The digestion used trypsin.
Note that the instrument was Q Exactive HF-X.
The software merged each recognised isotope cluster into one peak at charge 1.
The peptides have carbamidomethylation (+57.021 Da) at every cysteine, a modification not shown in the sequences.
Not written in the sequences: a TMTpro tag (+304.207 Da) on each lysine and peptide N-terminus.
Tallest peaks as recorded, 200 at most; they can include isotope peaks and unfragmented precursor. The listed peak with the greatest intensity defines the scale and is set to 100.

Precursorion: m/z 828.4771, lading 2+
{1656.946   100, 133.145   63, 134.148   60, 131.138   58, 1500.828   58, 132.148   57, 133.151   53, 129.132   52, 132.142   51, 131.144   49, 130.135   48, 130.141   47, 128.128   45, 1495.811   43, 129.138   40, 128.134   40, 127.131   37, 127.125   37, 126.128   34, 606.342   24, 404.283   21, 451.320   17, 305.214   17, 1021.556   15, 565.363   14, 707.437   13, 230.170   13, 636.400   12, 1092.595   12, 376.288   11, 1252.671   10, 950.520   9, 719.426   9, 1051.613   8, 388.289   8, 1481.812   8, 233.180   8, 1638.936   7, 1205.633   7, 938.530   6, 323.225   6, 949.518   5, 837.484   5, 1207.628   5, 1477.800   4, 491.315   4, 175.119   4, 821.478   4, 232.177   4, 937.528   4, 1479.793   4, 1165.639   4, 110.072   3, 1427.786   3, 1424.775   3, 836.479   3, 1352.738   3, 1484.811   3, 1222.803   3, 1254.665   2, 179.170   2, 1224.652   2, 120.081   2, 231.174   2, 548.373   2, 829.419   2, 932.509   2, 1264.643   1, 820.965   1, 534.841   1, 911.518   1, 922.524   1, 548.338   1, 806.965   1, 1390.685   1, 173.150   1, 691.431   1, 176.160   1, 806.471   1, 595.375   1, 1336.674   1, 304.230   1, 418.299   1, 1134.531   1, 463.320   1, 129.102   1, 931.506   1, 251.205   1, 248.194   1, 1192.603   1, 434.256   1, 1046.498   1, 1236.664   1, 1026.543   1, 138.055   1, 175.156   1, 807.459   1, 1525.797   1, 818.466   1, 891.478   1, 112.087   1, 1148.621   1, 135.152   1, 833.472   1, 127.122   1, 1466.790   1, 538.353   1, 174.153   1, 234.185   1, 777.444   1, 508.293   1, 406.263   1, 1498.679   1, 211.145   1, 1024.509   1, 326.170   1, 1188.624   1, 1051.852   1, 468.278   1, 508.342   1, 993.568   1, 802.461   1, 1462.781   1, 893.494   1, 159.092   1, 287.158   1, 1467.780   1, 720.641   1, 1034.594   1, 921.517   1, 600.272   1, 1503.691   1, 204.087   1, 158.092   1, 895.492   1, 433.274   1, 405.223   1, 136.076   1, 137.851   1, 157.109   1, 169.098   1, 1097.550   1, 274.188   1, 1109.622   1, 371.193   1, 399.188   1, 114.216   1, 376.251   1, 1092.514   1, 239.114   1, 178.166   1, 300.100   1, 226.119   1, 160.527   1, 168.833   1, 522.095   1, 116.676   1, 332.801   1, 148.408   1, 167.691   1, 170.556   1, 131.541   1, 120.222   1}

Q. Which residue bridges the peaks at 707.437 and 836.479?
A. The interval measures 129.042 and matches glutamine (Q) with deamidation, residue mass 129.043.

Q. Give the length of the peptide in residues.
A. Peptide length = 10 residues.

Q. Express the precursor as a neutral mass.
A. 1654.940 Da, calculated as (m/z − 1.00728) × 2.

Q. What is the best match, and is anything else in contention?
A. VSDLTQ[+0.9840]AANK
Confidence in the match: high

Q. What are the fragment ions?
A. tag reporter = 126.128 | tag reporter = 127.122 | tag reporter = 127.125 | tag reporter = 127.131 | tag reporter = 128.128 | tag reporter = 128.134 | tag reporter = 129.132 | tag reporter = 129.138 | tag reporter = 130.135 | tag reporter = 130.141 | tag reporter = 131.138 | tag reporter = 131.144 | tag reporter = 132.142 | tag reporter = 132.148 | tag reporter = 133.145 | tag reporter = 133.151 | tag reporter = 134.148 | tag reporter = 135.152 | cleaved tag = 305.214 | a1 = 376.288 | b1 = 404.283 | y1 = 451.320 | a2 = 463.320 | b2 = 491.315 | y2-NH3 = 548.338 | y2 = 565.363 | b3 = 606.342 | y3 = 636.400 | a4 = 691.431 | y4 = 707.437 | b4 = 719.426 | b5-H2O = 802.461 | y5 = 836.479 | a6 = 921.517 | b6-H2O = 931.506 | y6 = 937.528 | b6 = 949.518 | y8-NH3 = 1148.621 | y8 = 1165.639 | b9 = 1205.633 | y9 = 1252.671

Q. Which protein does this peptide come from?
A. Desmin (DES, A0A9F2KTA2), residues 289 to 298.

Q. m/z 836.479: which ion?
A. The signal at m/z 836.479 is annotated y5: the last 5 residues (QAANK), charge 1+.

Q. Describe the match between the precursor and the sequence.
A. Referenced to the computed m/z of 828.4766, the error is +0.6 ppm.

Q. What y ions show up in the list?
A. y1, y2, y3, y4, y5, y6, y8 and y9.